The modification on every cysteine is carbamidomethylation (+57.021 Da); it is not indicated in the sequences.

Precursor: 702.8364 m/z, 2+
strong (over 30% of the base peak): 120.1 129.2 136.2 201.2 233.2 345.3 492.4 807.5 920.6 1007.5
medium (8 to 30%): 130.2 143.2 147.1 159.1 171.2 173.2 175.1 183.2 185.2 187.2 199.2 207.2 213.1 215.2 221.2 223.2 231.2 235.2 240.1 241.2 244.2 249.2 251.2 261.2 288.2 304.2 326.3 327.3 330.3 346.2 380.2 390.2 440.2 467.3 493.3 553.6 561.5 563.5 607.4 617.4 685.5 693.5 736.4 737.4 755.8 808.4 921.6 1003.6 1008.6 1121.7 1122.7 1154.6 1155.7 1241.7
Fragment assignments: 120.1 [imm F]; 129.2 [y1-H2O]; 147.1 [y1]; 223.2 [a2]; 231.2 [y2-NH3]; 233.2 [b2-H2O]; 251.2 [b2]; 327.3 [y3-H2O]; 345.3 [y3]; 380.2 [b3-H2O]; 467.3 [b4-H2O]; 492.4 [y4]; 493.3 [y4+i]; 607.4 [y5]; 736.4 [y6]; 737.4 [y6+i]; 807.5 [y7]; 808.4 [y7+i]; 920.6 [y8]; 921.6 [y8+i]; 1007.5 [y9]; 1008.6 [y9+i]; 1154.6 [y10]; 1155.7 [y10+i]; 1241.7 [y11]
Possible identities:
1. YSFSIAEDFPTK (99%)
Mods: none | Elemental formula: C66H93N13O21 | Calculated monoisotopic mass: 1403.6609 Da | Precursor mass error: -1.9 ppm | Cleavages seen: 10 of 11 | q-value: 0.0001 | From protein: Uncharacterized protein (A0A913X7I8) | Location: 369-380 | Measured neutral mass: 1403.658 Da | Stretches of unproven order: P10-T11

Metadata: The sample originates from Exaiptasia diaphana. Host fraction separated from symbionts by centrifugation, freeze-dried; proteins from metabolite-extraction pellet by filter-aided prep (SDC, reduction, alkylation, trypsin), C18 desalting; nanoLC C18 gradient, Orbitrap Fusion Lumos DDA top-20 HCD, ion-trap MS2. Sample conditions: material: host tissue fraction (symbionts removed). Proteins were proteolysed with trypsin. Fragmentation was carried out by HCD, with Orbitrap Fusion Lumos as the instrument. MS2 resolution: low (0.5 m/z tolerance).